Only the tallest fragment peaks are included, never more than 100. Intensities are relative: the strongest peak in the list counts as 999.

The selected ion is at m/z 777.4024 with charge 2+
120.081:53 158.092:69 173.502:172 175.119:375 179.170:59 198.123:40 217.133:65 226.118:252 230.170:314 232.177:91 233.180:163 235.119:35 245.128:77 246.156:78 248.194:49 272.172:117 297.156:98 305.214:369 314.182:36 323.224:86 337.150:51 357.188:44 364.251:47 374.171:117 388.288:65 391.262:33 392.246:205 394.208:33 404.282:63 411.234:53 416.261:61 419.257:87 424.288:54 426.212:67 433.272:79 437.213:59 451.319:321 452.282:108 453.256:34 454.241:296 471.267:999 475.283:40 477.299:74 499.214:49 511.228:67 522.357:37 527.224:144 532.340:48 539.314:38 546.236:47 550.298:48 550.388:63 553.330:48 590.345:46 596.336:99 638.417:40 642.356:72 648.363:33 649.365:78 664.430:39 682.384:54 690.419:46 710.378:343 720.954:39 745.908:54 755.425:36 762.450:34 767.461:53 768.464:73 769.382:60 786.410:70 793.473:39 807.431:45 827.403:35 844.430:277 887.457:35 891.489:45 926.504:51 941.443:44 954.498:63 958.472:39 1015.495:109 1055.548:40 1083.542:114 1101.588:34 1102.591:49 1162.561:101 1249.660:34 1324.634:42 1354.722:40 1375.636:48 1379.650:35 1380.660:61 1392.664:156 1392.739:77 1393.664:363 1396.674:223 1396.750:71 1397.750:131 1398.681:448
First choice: [+304.2071]-SFGNPFEPQAR (very strong, 99%)
Precursor error: -3.6 ppm | Matched intensity: 41% | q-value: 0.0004 | Protein's organism: Rattus norvegicus | Neutral mass: 1552.790 Da | Order not fixed by the main ion series: P8-Q9
Fragment annotation: y1 = 175.119 | y2 = 246.156 | y4 = 471.267 | y7 = 844.430 | y8 = 958.472 | y9 = 1015.495 | y10 = 1162.561 | b1 = 392.246 | b2 = 539.314 | b3 = 596.336 | b4 = 710.378 | b5 = 807.431 | b6 = 954.498 | b7 = 1083.542 | y1-NH3 = 158.092 | y3-NH3 = 357.188 | y4-H2O = 453.256 | y4-NH3 = 454.241 | y7-NH3 = 827.403 | y8-NH3 = 941.443 | a1 = 364.251 | a4 = 682.384 | a6 = 926.504 | a7 = 1055.548 | internal PQA = 297.156 | internal PFE = 374.171 | imm F = 120.081 | whole tag = 305.214

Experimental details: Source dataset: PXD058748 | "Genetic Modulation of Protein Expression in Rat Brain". Sample species: Rattus norvegicus. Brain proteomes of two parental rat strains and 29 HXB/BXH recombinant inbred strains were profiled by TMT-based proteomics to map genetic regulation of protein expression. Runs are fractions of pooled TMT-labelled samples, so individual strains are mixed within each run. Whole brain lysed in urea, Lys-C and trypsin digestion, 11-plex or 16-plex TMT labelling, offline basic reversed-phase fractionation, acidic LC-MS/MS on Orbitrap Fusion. Sample conditions: material: whole brain. Proteins were subjected to digestion with trypsin. The fragmentation method was HCD, and the measurements were made on Orbitrap Fusion.